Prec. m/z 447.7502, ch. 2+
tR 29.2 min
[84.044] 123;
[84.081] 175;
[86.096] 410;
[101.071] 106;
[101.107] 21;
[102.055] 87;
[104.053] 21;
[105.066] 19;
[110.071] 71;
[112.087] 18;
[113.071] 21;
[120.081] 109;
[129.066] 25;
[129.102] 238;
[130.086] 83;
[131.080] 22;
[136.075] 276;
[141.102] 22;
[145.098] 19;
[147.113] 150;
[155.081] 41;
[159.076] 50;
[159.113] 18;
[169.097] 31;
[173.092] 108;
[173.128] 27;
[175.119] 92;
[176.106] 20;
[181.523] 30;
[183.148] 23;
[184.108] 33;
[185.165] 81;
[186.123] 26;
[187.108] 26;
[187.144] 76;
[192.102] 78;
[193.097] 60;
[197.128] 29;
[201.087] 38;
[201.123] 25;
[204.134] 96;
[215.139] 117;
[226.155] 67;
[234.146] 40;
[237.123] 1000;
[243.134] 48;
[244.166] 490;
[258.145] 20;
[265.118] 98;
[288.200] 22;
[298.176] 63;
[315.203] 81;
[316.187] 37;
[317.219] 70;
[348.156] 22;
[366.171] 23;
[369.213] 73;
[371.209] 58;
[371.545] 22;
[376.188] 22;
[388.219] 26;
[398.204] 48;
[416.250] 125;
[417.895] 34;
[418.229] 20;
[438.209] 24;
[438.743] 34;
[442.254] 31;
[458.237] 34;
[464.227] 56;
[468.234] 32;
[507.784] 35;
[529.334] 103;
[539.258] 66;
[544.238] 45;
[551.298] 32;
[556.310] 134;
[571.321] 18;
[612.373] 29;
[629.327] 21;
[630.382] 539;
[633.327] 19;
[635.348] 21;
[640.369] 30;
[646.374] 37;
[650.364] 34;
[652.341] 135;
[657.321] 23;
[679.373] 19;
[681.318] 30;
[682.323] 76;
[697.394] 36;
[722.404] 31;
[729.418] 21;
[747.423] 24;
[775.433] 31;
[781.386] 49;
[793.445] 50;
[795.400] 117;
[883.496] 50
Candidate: TYTLTAPK
Posterior probability: 99%
Alternatives: n/a
Mods: none; Elemental formula: C41H67N9O13; Theoretical neutral mass: 893.4858 Da; Precursor error: +0.0 ppm; Explained intensity: 60%; Cleavages seen: 7 of 7; From protein: SAG-related sequence SRS44 (SRS44, S8EZL1); Location: 1078-1085; Taxon: Toxoplasma gondii; Order not fixed by the main ion series: none
Explained peaks: 84.081 = imm. K-NH3, 86.096 = imm. L/I, 101.107 = imm. K, 129.102 = y1-H2O, 130.086 = y1-NH3, 136.075 = imm. Y, 141.102 = internal AP-CO, 145.098 = internal TA-CO, 147.113 = y1, 155.081 = internal TA-H2O, 169.097 = internal AP, 173.092 = internal TA, 187.144 = internal TL-CO, 197.128 = internal TL-H2O, 215.139 = internal TL, 226.155 = y2-H2O, 237.123 = a2, 244.166 = y2, 265.118 = b2, 298.176 = y3-NH3, 315.203 = y3, 316.187 = internal TLT, 348.156 = b3-H2O, 388.219 = y7-H2O++, 416.250 = y4, 438.743 = parent-H2O++, 529.334 = y5, 612.373 = y6-H2O, 630.382 = y6, 633.327 = b6-H2O, 775.433 = y7-H2O, 793.445 = y7

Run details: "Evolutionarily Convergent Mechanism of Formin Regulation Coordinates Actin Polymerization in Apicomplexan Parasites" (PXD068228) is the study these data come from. The material is from Toxoplasma gondii ME49. Sample conditions: strain: ME49; extract: in-gel tryptic digest. Proteins were proteolysed with trypsin. Measurements were performed with Orbitrap Eclipse as the instrument.